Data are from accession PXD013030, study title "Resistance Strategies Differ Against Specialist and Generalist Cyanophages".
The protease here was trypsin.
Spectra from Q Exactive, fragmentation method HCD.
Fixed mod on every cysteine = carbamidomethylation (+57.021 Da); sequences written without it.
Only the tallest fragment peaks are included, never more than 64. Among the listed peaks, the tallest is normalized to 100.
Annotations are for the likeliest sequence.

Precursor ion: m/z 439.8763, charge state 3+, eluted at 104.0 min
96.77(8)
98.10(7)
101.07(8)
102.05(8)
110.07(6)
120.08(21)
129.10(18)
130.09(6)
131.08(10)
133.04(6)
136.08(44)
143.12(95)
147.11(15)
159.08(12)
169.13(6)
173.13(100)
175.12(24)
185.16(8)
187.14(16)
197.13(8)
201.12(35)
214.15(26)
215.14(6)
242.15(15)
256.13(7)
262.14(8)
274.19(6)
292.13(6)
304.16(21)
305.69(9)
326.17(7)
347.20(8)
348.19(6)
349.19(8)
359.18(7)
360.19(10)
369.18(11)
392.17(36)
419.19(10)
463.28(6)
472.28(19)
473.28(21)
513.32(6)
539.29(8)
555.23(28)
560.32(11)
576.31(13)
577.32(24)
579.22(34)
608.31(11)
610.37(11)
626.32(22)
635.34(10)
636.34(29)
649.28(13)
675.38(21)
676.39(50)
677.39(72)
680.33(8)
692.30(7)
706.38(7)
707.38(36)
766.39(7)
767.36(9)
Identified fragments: y1+ +R (175.12), y2+ +E (304.16), y3+ +D (419.19), y4+ +C (579.22), y5+ +L (692.30), b3+ +RPD (369.18), b5+ +LG (539.29), b6+ +S (626.32), b6-H2O+ (608.31), E immonium (102.05), C(cam) immonium (133.04)
Shortlist:
* RPDLGSLCDER [fairly high]
Modifications: only the fixed ones; Chemical formula: C52H88N18O20S; Precursor mass error: -5.5 ppm; Share of listed intensity explained: 14%; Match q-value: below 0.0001; Measured neutral mass: 1316.607 Da